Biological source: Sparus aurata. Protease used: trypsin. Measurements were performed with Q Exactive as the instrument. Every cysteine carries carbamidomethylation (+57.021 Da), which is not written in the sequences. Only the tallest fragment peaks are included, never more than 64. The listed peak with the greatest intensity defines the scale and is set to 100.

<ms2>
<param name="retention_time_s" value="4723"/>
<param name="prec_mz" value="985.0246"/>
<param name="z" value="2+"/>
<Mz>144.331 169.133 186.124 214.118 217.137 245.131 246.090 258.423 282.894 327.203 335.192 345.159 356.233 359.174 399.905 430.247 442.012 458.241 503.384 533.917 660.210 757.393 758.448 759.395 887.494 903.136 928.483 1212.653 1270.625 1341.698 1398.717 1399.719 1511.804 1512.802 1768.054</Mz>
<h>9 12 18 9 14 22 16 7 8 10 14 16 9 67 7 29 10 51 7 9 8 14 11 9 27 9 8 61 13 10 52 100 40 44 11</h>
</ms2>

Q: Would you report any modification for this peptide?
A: No, none.

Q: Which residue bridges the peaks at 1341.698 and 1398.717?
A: For a gap of 57.019, the match is glycine (G), with residue mass 57.021.

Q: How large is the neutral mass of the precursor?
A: Evaluating 2 × (m/z − 1.00728) gives 1968.035 Da.

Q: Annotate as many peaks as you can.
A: y(3) (335.192), y(7) (758.448), y(8) (887.494), y(11) (1212.653), y(12) (1341.698), y(13) (1398.717), y(14) (1511.804), y(17)++ (928.483), b(2) (245.131), b(3) (359.174), b(4) (458.241), b(7) (757.393), a(2) (217.137), a(4) (430.247), internal NV-CO (186.124), internal NV (214.118), internal MN (246.090), internal NVI (327.203), internal MNV (345.159), y(14) isotope (1512.802)

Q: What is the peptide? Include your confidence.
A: IMNVIGEPIDERGPISTK
Probability: 0.99
Not ruled out: none found

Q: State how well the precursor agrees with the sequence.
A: Expected m/z 985.0248; deviation -0.2 ppm.

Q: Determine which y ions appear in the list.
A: y3, y7, y8, y11, y12, y13, y14 and y17.

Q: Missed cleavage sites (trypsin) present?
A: Yes; the enzyme missed 1, after R12.